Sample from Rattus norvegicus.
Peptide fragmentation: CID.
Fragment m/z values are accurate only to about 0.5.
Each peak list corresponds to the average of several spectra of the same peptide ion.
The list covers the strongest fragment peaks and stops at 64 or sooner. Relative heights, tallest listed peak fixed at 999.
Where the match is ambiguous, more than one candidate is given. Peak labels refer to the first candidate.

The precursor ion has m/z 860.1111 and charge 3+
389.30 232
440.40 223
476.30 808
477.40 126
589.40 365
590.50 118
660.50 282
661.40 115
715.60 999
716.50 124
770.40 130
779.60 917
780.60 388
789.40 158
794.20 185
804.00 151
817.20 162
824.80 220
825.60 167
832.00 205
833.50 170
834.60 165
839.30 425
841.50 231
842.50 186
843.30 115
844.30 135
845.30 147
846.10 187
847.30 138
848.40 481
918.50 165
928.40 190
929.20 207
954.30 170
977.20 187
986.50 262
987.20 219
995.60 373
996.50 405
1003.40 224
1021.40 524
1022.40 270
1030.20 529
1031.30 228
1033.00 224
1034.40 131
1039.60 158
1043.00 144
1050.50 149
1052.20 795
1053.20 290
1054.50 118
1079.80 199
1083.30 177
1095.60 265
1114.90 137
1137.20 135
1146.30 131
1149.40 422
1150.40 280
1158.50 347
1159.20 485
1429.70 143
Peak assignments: 389.30: y3, 476.30: y4, 477.40: y4 iso1, 589.40: y5, 590.50: y5 iso1, 660.50: y6, 661.40: y6 iso1, 715.60: y12²⁺, 779.60: y13²⁺, 789.40: y7, 918.50: y8, 929.20: y15²⁺, 986.50: y16²⁺ or b17-H2O²⁺, 995.60: b17²⁺, 1021.40: b9, 1022.40: b9 iso1, 1030.20: y17²⁺, 1043.00: b18-H2O²⁺, 1052.20: b18²⁺, 1079.80: y18²⁺, 1095.60: b19²⁺, 1137.20: b20-H2O²⁺, 1146.30: b20²⁺, 1158.50: y20²⁺, 1429.70: y12
Match: VYSAVSDLWKPWLDEEAISTLR
Posterior probability: 99%
Molecular formula: C119H180N28O36
Matched intensity: 50%
Bond coverage: 13 of 21
Organism: Rattus norvegicus